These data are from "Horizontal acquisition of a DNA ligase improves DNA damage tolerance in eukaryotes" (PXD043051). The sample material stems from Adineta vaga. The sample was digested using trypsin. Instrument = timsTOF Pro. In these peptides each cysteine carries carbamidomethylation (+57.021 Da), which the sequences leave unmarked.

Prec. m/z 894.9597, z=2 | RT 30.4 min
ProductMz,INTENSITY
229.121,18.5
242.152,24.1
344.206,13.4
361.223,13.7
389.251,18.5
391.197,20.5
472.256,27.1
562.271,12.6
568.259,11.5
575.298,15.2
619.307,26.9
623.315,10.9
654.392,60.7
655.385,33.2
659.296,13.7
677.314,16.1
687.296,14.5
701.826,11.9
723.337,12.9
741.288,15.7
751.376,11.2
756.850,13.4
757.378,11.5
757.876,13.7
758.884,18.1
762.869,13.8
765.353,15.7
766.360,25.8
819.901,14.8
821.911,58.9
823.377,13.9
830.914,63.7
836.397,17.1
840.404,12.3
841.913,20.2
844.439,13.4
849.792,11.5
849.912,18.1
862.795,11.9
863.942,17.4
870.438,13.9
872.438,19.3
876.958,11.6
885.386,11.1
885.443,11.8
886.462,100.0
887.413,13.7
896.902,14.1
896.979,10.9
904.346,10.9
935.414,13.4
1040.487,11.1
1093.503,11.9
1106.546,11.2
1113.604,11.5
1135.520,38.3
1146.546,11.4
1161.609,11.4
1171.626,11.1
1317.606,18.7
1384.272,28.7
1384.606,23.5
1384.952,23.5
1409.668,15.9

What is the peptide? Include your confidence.
KFDLDGSGSIDKHELK
Posterior probability: 98%

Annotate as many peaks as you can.
886.46 (precursor-NH3(2+)), 830.91 (y15(2+)), 654.39 (y5), 821.91 (b15(2+)), 1135.52 (b11), 619.31 (b5), 391.20 (b3), 765.35 (b14(2+)), 659.30 (b6-NH3), 757.88 (y14(2+) iso1), 756.85 (b14-NH3(2+)), 568.26 (b11(2+)), 757.38 (y14(2+)), 1113.60 (y10), 623.32 (b12-H2O(2+))

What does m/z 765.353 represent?
You are looking at b14(2+) at m/z 765.353, which corresponds to the first 14 residues (KFDLDGSGSIDKHE), charge 2+.

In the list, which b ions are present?
b3, b5, b11, b14 and b15.